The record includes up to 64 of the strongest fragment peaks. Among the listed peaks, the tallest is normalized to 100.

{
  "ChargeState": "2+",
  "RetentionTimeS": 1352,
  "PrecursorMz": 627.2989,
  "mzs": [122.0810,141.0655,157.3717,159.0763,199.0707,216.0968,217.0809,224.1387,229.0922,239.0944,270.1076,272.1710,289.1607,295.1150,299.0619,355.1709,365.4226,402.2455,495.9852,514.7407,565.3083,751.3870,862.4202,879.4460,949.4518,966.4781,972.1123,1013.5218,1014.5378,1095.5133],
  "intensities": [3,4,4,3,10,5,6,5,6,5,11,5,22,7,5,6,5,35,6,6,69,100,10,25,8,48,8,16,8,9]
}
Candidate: ASESQWYINR (secure)
Mods: none | Matched intensity: 80% | Cleavages seen: 7 of 9 | Source protein: Uncharacterized protein (SS50377_17735, V6LE19) | Residues: 1295-1304 | Taxon: Spironucleus salmonicida | Observed mass: 1252.583 Da
Peak annotations: y5 (751.3870), y4 (565.3083), y7 (966.4781), y3 (402.2455), y6 (879.4460), y2 (289.1607), b3-H2O (270.1076), internal SE-H2O (199.0707), y6-NH3 (862.4202), y8 (1095.5133), y7-NH3 (949.4518), internal SE (217.0809), internal SQ (216.0968), b2-H2O (141.0655), b2 (159.0763)

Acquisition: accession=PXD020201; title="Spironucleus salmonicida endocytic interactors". Species: Spironucleus salmonicida. Sample conditions: extract: native anti-HA co-immunoprecipitation eluate. Digestion was done with trypsin. Data acquired on Orbitrap Fusion Lumos.